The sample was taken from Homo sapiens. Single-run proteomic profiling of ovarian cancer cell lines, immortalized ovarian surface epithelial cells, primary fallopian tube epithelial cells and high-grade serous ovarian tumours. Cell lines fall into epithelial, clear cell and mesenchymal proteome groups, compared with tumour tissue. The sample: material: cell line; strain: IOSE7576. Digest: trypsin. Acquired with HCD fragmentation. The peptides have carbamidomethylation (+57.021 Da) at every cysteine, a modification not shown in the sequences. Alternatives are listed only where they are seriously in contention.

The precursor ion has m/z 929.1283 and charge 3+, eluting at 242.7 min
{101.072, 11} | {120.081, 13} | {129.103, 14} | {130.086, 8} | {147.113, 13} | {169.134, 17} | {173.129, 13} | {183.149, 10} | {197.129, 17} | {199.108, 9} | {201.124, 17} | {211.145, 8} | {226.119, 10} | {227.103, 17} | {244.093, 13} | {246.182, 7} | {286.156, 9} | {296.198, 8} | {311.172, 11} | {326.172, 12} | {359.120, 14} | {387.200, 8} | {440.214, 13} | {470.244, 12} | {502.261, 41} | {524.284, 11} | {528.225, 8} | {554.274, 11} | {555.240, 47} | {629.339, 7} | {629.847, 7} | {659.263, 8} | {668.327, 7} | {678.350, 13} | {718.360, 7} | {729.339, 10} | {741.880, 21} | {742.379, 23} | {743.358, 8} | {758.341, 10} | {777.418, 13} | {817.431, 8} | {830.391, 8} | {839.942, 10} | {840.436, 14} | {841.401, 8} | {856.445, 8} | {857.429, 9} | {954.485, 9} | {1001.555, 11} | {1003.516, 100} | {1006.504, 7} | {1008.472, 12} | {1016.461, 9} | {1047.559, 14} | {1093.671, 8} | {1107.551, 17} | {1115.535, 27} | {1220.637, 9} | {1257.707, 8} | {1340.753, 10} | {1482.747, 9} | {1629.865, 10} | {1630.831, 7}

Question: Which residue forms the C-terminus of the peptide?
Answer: Lysine (K)

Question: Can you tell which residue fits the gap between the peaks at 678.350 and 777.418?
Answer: The peaks are 99.068 apart, matching valine (V) with residue mass 99.068.

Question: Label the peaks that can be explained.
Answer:
1003.516  y9
555.240  internal PVNED
502.261  y9(2+)
1115.535  b9
129.103  y1-18
359.120  internal NED
777.418  y7
173.129  y3(2+)
440.214  internal PVNE
678.350  y6
147.113  y1
326.172  internal DIP
470.244  internal PQML
101.072  immonium Q
311.172  internal PVN
729.339  y13-17(2+)
286.156  b2
296.198  internal VPV
856.445  b7
743.358  b6
387.200  b3
130.086  y1-17
668.327  internal PVNEDI
246.182  y2

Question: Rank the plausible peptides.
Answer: WVTPQMLCVPVNEDIPEVSDMVVK
Posterior probability: 99%
Other contenders: nothing close

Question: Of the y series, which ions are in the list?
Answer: y1, y2, y3, y6, y7 and y9.

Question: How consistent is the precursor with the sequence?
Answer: That is an error of +3.4 ppm, since the calculated m/z is 929.1252.

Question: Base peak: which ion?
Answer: At m/z 1003.516: y9, corresponding to the last 9 residues (PEVSDMVVK), charge 1+.